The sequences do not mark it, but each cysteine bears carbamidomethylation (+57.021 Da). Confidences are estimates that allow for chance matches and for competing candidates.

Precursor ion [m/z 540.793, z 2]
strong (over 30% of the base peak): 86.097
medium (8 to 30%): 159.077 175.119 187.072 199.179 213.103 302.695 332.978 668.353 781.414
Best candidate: DALLENLHR
ID confidence: 0.90
PTMs: none
Formula: C46H77N15O15
Calculated mass: 1079.5724 Da
Explained intensity: 71%
Bonds covered: 3 of 8
Neutral mass: 1079.571 Da
Residues the ladder does not order: D1-A2, E5-H8
Annotation:
L/I immonium 86.097
a2+ 159.077
y1+ 175.119
b2+ 187.072
y5+ 668.353

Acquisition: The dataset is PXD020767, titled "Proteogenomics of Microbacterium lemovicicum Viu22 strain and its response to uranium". The sample is from Microbacterium sp. LEw-1055. Recorded for this sample: strain: Viu22. The proteins underwent trypsin digestion. Measured on Q Exactive HF.